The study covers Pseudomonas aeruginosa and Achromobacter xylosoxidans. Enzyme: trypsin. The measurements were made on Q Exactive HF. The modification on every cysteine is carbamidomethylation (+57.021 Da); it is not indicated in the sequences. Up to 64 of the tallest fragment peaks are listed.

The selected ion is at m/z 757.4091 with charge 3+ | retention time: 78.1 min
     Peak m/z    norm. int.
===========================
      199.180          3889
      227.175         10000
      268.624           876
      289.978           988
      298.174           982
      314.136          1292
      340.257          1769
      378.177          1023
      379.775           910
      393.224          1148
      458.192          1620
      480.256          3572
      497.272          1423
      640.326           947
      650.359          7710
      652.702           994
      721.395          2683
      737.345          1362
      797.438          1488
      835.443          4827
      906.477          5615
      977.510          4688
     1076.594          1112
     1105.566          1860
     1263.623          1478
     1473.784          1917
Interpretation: ILIPTDGSPLSAQAANAGISFAR (prob. 99%)
Chemical formula: C100H164N28O32 | Mass error: -0.5 ppm | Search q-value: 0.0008 | Source protein: Universal stress protein (AL504_14925, A0A0D6FXC9) | Residues: 5-27 | Order taken from the database: P4-S8, P9-L10, S11-A12, G18-I19, F21-R23
Matched peaks:
ion	m/z
y3	393.224
y4	480.256
y6	650.359
y7	721.395
y8	835.443
y9	906.477
y10	977.510
y11	1105.566
y13	1263.623
y15	1473.784
b2	227.175
b3	340.257
b8	797.438
b11-H2O	1076.594
a2	199.180
int. SPL	298.174
int. PTD	314.136
int. PLSAQ	497.272